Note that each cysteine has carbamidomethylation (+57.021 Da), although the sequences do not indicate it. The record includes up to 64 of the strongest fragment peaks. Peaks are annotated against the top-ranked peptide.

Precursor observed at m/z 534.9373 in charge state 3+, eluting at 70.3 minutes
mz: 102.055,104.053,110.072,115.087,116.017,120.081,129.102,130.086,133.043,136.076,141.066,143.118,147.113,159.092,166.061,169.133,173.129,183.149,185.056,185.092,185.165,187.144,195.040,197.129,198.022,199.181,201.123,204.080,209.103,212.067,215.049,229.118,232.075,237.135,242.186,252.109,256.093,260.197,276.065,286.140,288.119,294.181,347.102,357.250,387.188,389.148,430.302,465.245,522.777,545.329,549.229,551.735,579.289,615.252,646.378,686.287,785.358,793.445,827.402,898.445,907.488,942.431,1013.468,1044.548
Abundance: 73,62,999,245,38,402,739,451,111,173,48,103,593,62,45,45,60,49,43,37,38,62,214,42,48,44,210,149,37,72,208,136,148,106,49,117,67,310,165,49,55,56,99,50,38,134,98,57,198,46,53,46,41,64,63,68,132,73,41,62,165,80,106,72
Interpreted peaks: 110.072: imm. H, 120.081: imm. F, 129.102: y1-H2O, 130.086: y1-NH3, 133.043: imm. C(cam), 147.113: y1, 201.123: int(DL-CO), 204.080: a2, 229.118: int(DL), 232.075: b2, 237.135: int(VH), 242.186: y2-H2O, 252.109: int(HN), 260.197: y2, 276.065: int(CD), 286.140: int(DAV), 288.119: int(TDA), 347.102: b3, 387.188: int(TDAV), 389.148: int(CDL), 430.302: y4, 465.245: int(DLVH), 522.777: y9(2+), 545.329: y5, 646.378: y6, 793.445: y7, 907.488: y8, 1044.548: y9
Possible peptides:
- ACDLVHNFTDAVIK: 99%
Mods: only the fixed ones | Cleavages seen: 10 of 13 | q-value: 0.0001 | Source protein: Cytochrome P450 CYP4F13 (Cyp4f13, Q99N19) | Measured neutral mass: 1601.790 Da | Residues the ladder does not order: A1-C2, L4-V5, A11-V12

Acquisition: Sampled organism(s): Mus musculus. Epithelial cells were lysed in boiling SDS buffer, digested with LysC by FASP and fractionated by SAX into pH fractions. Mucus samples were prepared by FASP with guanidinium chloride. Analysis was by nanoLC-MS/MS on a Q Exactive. Conditions of this sample: fraction: SAX fraction pH 3. Fragment ions were generated by HCD.